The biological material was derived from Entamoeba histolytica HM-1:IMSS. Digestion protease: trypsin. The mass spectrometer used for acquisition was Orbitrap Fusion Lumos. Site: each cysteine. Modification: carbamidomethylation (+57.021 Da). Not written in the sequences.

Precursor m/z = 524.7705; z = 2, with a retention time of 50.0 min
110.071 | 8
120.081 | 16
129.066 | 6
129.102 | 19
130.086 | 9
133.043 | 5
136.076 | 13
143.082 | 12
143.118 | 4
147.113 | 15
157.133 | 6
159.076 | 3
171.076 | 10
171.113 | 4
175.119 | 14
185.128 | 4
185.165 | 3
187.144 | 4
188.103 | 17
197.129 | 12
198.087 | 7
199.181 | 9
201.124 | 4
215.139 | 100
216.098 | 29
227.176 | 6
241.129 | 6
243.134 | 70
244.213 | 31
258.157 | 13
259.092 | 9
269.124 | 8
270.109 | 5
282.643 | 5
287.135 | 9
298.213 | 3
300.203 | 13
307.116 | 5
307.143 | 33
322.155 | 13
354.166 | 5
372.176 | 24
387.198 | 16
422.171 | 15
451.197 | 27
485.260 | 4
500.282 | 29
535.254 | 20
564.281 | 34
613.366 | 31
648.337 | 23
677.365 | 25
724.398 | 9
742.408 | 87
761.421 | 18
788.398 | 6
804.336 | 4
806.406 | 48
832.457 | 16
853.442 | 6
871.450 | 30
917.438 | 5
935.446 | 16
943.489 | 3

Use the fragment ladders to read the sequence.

The 2+ precursor ion, m/z 524.7705, has neutral mass 1047.526 Da.

Reading the y ions from the C-terminus, with water plus a proton (19.018) as the start:
y1 175.119: +156.101 = R
y2 322.155: +147.036 = M(+15.99)
y3 451.197: +129.042 = E
y4 564.281: +113.084 = L/I
y5 677.365: +113.084 = L/I
y6 806.406: +129.041 = E
y7 935.446: +129.040 = E
Remainder from the last y ion to MH+: 113.09 = L/I

Start at 1.007 (a proton) and follow the b series from the N-terminus:
b2 243.134: +242.127 = a gap consistent with E + L/I, or K + N
b3 372.176: +129.042 = E
b4 485.260: +113.084 = L/I

Result: LEELLEM(+15.99)R, 1047.527 Da (calculated). The steps do not tell L from I, so the letters chosen there are not shown by the ladders.

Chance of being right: 99%
Ions assigned: a2 = 215.139 | y6-CH4SO = 742.408 | b2 = 243.134 | y6 = 806.406 | y4 = 564.281 | y5-CH4SO = 613.366 | y7-CH4SO = 871.450 | y4-CH4SO = 500.282 | y3 = 451.197 | y5 = 677.365 | b3 = 372.176 | y7 = 935.446 | y3-CH4SO = 387.198 | y1 = 175.119 | y2-CH4SO = 258.157 | y2 = 322.155 | y6-H2O = 788.398 | y7-H2O = 917.438 | y4++ = 282.643 | b3-H2O = 354.166 | b4 = 485.260
Probable second peptide in the scan: NTALLLDCK, 2+, precursor 524.28. Ions: y1 = 147.113 | b2 = 216.098 | b3 = 287.135 | y2 = 307.143 | y3 = 422.171 | y4 = 535.254 | y5 = 648.337 | y6 = 761.421 | y7 = 832.457